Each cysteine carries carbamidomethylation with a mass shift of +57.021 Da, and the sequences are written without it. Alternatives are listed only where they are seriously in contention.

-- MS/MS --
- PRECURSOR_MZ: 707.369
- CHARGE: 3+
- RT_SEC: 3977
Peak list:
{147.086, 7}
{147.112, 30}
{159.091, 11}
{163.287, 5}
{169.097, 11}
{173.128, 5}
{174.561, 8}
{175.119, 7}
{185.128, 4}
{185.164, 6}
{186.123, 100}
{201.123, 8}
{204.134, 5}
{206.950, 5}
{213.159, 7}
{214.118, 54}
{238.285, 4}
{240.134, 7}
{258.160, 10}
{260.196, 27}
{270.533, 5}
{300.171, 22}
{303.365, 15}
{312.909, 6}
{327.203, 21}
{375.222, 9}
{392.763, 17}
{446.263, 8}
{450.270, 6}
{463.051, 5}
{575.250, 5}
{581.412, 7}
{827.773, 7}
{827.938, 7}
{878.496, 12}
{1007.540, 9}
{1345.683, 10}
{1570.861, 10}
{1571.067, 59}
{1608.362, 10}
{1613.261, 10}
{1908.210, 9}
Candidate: NVIWVEDEKEGYVLADIK
Posterior probability: 0.90
Intensity explained: 54% | Bonds covered: 8 of 17 | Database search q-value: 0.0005 | Measured neutral mass: 2119.085 Da | Residues whose order the peaks leave open: N1-V2, W4-K9, G11-L14
Ion assignments:
- 147.112: y1
- 159.091: imm. W
- 185.128: internal LA
- 185.164: internal VI-CO
- 186.123: a2
- 213.159: internal VI
- 214.118: b2
- 260.196: y2
- 300.171: internal IW
- 327.203: b3
- 375.222: y3
- 446.263: y4
- 878.496: y8
- 1007.540: y9

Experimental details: This one is from Schistosoma mansoni. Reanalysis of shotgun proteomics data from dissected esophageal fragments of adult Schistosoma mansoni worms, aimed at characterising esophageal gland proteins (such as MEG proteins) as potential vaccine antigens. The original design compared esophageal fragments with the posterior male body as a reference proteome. Experimental condition: material: esophageal fragment of adult worm; time: adult, 45 days after mouse infection. For digestion, trypsin was used. Instrument used: Q Exactive HF.